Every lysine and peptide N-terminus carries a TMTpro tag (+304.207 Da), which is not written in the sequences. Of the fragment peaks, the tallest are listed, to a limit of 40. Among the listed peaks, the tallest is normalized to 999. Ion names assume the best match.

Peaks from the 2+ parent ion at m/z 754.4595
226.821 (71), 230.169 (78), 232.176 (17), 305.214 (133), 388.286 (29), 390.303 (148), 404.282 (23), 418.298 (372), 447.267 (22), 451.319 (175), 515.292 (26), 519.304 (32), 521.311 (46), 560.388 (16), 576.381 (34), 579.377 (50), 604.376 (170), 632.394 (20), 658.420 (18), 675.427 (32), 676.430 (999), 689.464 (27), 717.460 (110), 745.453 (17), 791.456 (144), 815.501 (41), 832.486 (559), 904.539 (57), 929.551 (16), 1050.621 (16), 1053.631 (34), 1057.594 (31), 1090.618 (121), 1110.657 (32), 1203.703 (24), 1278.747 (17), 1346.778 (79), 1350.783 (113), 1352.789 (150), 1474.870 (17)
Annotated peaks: y1 +K = 451.319, y2 +Q = 579.377, y3 +P = 676.430, y4 +D = 791.456, y5 +L = 904.539, y6 +W = 1090.618, b1 +I = 418.298, b2 +W = 604.376, b3 +L = 717.460, b4 +D = 832.486, b6 +PQ = 1057.594, y3-18 = 658.420, a1 = 390.303, a2 = 576.381, a3 = 689.464, parent-18^2 = 745.453, tag ion = 305.214
Possible identities:
  IWLDPQK	99%
Chemical formula: C59[13C]14H116N12[15N]4O17
Precursor mass error: -0.7 ppm
Matched intensity: 77%
Observed mass: 1506.904 Da

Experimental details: Peptides were generated by digestion with trypsin. Spectra were acquired on Orbitrap Fusion Lumos.